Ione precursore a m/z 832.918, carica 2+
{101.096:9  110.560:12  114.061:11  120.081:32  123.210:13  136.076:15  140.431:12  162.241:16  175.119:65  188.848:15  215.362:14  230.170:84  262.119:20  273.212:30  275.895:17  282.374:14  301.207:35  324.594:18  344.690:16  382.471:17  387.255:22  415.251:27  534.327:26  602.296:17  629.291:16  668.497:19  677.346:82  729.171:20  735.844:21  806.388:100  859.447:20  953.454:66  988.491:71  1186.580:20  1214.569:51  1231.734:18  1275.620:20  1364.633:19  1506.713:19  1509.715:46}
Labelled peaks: immonium F = 120.081; immonium Y = 136.076; y(1)+ = 175.119; whole tag = 230.170; int NF = 262.119; a(1)+ = 273.212; b(1)+ = 301.207; a(2)+ = 387.255; b(2)+ = 415.251; a(3)+ = 534.327; b(4)+ = 677.346; b(5)+ = 806.388; y(6)+ = 859.447; b(6)+ = 953.454; y(7)+ = 988.491; a(8)+ = 1186.580; b(8)+ = 1214.569; y(10)+ = 1364.633
Peptide: (tmt)-ANFDEFFNLYR
Assignment confidence: almost certain
Formula: C76[13C]4H110N17[15N]O21
Monoisotopic mass: 1663.8197 Da
Bonds covered: 7 of 10
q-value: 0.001
Protein's organism: Canis lupus
Residues whose order the peaks leave open: F3-D4, F7-N8, L9-Y10

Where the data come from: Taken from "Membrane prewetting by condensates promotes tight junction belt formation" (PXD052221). Species: Canis lupus familiaris. Conditions of this sample: strain: MDCK-II. The peptides result from digestion with trypsin. Which instrument? Orbitrap Fusion Lumos.